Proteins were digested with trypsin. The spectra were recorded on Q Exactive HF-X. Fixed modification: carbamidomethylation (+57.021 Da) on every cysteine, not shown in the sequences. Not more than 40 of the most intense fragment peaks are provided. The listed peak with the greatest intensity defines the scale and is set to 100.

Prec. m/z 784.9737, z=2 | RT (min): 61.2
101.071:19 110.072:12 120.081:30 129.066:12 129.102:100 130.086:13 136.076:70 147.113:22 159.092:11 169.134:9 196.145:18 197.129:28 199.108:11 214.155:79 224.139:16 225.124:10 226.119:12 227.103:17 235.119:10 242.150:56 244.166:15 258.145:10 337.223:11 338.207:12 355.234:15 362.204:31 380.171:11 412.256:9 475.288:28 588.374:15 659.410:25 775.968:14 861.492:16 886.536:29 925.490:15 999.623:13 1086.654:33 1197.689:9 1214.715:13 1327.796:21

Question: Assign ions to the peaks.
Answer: 101.071 [a1+], 129.102 [y1-H2O+], 130.086 [y1-NH3+], 147.113 [y1+], 214.155 [a2+], 224.139 [b2-H2O+], 225.124 [b2-NH3+], 242.150 [b2+], 258.145 [y2-NH3+], 337.223 [b3-H2O+], 338.207 [b3-NH3+], 355.234 [b3+], 362.204 [y3+], 412.256 [int(INIA)], 475.288 [y4+], 588.374 [y5+], 659.410 [y6+], 775.968 [precursor-H2O++], 886.536 [y8+], 999.623 [y9+], 1086.654 [y10+], 1197.689 [y11-NH3+], 1214.715 [y11+], 1327.796 [y12+]

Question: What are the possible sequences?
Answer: QILQSINIAILSQK (prob. 0.99)

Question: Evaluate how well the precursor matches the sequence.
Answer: The expected m/z is 784.9721, making the error +2.0 ppm.

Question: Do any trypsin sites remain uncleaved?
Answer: No.